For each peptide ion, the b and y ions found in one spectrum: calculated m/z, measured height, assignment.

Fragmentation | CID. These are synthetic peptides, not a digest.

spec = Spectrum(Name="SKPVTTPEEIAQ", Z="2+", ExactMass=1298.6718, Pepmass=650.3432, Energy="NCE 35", peak_list={216.134: (12, "b2"), 218.114: (19, "y2"), 331.198: (5, "y3"), 356.205: (4, "b7++"), 412.255: (8, "b4"), 460.240: (4, "y4"), 485.248: (3, "b9++"), 513.303: (24, "b5"), 541.790: (12, "b10++"), 577.309: (23, "b11++"), 589.283: (3, "y5"), 606.827: (5, "y11++"), 614.351: (64, "b6"), 686.336: (86, "y6"), 711.404: (2, "b7"), 787.383: (40, "y7"), 840.446: (8, "b8"), 888.431: (22, "y8"), 969.489: (20, "b9"), 1082.573: (76, "b10"), 1084.552: (67, "y10"), 1153.610: (100, "b11")})

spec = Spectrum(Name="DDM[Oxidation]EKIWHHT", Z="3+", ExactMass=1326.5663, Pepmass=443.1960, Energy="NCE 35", peak_list={231.061: (26, "b2"), 257.124: (14, "y2"), 290.635: (28, "y4++"), 318.121: (3, "b5++"), 347.177: (33, "y5++"), 374.663: (7, "b6++"), 378.097: (16, "b3"), 394.183: (34, "y3"), 411.224: (48, "y6++"), 467.702: (10, "b7++"), 475.746: (48, "y7++"), 507.139: (17, "b4"), 536.232: (7, "b8++"), 549.263: (100, "y8++"), 580.263: (62, "y4"), 604.761: (53, "b9++"), 606.777: (34, "y9++"), 635.234: (21, "b5"), 693.347: (9, "y5"), 748.318: (21, "b6")})

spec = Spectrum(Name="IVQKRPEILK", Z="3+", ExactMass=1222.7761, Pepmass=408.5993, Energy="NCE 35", peak_list={130.602: (2, "y2++"), 147.113: (3, "y1"), 213.160: (9, "b2"), 313.211: (2, "b5++"), 341.218: (2, "b3"), 373.281: (2, "y3"), 378.242: (4, "y6++"), 426.259: (2, "b7++"), 442.290: (16, "y7++"), 482.801: (6, "b8++"), 506.319: (100, "y8++"), 539.343: (12, "b9++"), 555.853: (37, "y9++"), 599.376: (3, "y5")})

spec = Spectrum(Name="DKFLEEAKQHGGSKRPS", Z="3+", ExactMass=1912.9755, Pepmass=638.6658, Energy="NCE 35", peak_list={203.103: (1, "y2"), 244.129: (4, "b2"), 344.690: (12, "y7++"), 359.204: (1, "y3"), 391.198: (7, "b3"), 413.220: (7, "y8++"), 477.249: (3, "y9++"), 487.299: (3, "y4"), 504.282: (5, "b4"), 541.297: (6, "y10++"), 574.331: (2, "y5"), 576.815: (8, "y11++"), 613.812: (24, "b10++"), 631.352: (4, "y6"), 633.324: (4, "b5"), 688.374: (18, "y7"), 705.858: (39, "y13++"), 762.367: (66, "b6"), 778.397: (3, "b14++"), 825.433: (8, "y8"), 833.404: (2, "b7"), 835.934: (100, "y15++"), 856.447: (1, "b15++"), 904.974: (1, "b16++"), 953.491: (2, "y9"), 961.499: (2, "b8")})

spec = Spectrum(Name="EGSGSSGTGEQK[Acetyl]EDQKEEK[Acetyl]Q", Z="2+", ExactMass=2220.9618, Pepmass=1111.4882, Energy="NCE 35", peak_list={317.182: (1, "y2"), 418.157: (2, "b5"), 446.225: (6, "y3"), 505.189: (2, "b6"), 562.210: (2, "b7"), 574.247: (3, "b12++"), 575.267: (7, "y4"), 663.258: (3, "b8"), 687.331: (9, "y10++"), 703.362: (25, "y5"), 720.279: (2, "b9"), 751.852: (3, "y11++"), 824.358: (8, "b16++"), 831.421: (52, "y6"), 849.322: (6, "b10"), 859.397: (24, "y14++"), 888.880: (2, "b17++"), 902.913: (27, "y15++"), 946.448: (82, "y7"), 953.401: (13, "b18++"), 974.940: (27, "y17++"), 977.381: (5, "b11"), 1018.456: (19, "y18++"), 1038.454: (70, "b19++"), 1046.967: (2, "y19++"), 1075.490: (100, "y8"), 1147.486: (5, "b12"), 1245.596: (76, "y9"), 1276.529: (24, "b13"), 1373.654: (43, "y10"), 1391.556: (31, "b14"), 1502.697: (15, "y11"), 1519.614: (8, "b15"), 1559.718: (45, "y12"), 1647.709: (14, "b16"), 1660.766: (11, "y13"), 1717.787: (23, "y14"), 1776.752: (8, "b17"), 1804.820: (8, "y15"), 1905.794: (30, "b18"), 1948.873: (1, "y17")})

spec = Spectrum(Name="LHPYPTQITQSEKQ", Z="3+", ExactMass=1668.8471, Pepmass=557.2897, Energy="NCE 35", peak_list={251.150: (10, "b2"), 275.171: (4, "y2"), 310.156: (2, "y5++"), 355.187: (3, "b6++"), 360.680: (6, "y6++"), 404.214: (5, "y3"), 417.222: (9, "y7++"), 419.216: (12, "b7++"), 475.758: (27, "b8++"), 481.251: (3, "y8++"), 491.246: (18, "y4"), 511.266: (3, "b4"), 526.282: (35, "b9++"), 590.311: (10, "b10++"), 619.305: (15, "y5"), 633.828: (6, "b11++"), 698.349: (18, "b12++"), 709.367: (3, "b6"), 710.359: (18, "y12++"), 720.352: (25, "y6"), 762.396: (100, "b13++"), 833.436: (9, "y7"), 837.425: (14, "b7"), 950.509: (8, "b8"), 1051.557: (2, "b9")})

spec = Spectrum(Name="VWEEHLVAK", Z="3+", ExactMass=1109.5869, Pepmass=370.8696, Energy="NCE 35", peak_list={159.113: (1, "y3++"), 218.150: (1, "y2"), 284.184: (2, "y5++"), 286.155: (18, "b2"), 317.218: (3, "y3"), 341.153: (4, "b5++"), 348.706: (6, "y6++"), 397.695: (1, "b6++"), 413.227: (33, "y7++"), 415.198: (1, "b3"), 430.302: (3, "y4"), 447.229: (1, "b7++"), 506.267: (100, "y8++"), 567.361: (1, "y5"), 696.404: (2, "y6")})

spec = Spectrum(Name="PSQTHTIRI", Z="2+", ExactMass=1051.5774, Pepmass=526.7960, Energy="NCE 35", peak_list={185.092: (4, "b2"), 288.203: (23, "y2"), 313.151: (8, "b3"), 320.200: (6, "y5++"), 326.656: (3, "b6++"), 370.724: (9, "y6++"), 383.198: (4, "b7++"), 401.287: (19, "y3"), 414.198: (20, "b4"), 434.754: (12, "y7++"), 461.249: (100, "b8++"), 478.270: (71, "y8++"), 502.335: (37, "y4"), 551.257: (16, "b5"), 639.394: (47, "y5"), 652.305: (5, "b6"), 740.441: (50, "y6"), 765.389: (10, "b7"), 868.500: (18, "y7"), 921.490: (2, "b8"), 955.532: (8, "y8")})

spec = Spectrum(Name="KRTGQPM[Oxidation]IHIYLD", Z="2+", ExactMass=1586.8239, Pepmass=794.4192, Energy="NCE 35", peak_list={285.203: (1, "b2"), 410.192: (2, "y3"), 443.272: (2, "b4"), 460.731: (2, "y7++"), 523.276: (2, "y4"), 533.285: (17, "b9++"), 571.331: (18, "b5"), 573.287: (2, "y9++"), 589.827: (59, "b10++"), 652.321: (1, "y11++"), 660.335: (12, "y5"), 668.384: (1, "b6"), 671.358: (75, "b11++"), 727.900: (100, "b12++"), 730.372: (16, "y12++"), 773.419: (5, "y6"), 815.419: (3, "b7"), 928.503: (14, "b8"), 1017.507: (14, "y8"), 1065.562: (10, "b9"), 1178.646: (8, "b10"), 1202.587: (1, "y10"), 1303.635: (3, "y11")})

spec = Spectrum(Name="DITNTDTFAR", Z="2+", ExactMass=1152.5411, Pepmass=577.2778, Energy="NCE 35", peak_list={175.119: (2, "y1"), 229.118: (25, "b2"), 246.156: (5, "y2"), 330.166: (6, "b3"), 393.224: (8, "y3"), 412.698: (5, "y7++"), 444.209: (11, "b4"), 463.222: (73, "y8++"), 494.272: (14, "y4"), 519.764: (22, "y9++"), 545.257: (40, "b5"), 609.299: (23, "y5"), 660.284: (7, "b6"), 710.347: (29, "y6"), 761.331: (6, "b7"), 824.390: (27, "y7"), 908.400: (15, "b8"), 925.437: (100, "y8"), 979.437: (2, "b9")})

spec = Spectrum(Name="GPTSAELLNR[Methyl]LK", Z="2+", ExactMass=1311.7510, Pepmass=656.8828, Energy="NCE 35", peak_list={256.129: (9, "b3"), 260.197: (11, "y2"), 343.161: (5, "b4"), 385.766: (6, "y6++"), 414.198: (10, "b5"), 430.314: (20, "y3"), 450.287: (9, "y7++"), 485.806: (14, "y8++"), 527.288: (58, "b10++"), 529.322: (81, "y9++"), 543.241: (19, "b6"), 544.357: (88, "y4"), 579.846: (24, "y10++"), 583.830: (18, "b11++"), 628.372: (100, "y11++"), 769.409: (11, "b8"), 770.525: (90, "y6"), 883.452: (6, "b9"), 899.567: (90, "y7"), 970.604: (38, "y8"), 1053.569: (34, "b10"), 1057.636: (29, "y9"), 1158.684: (16, "y10"), 1166.653: (46, "b11")})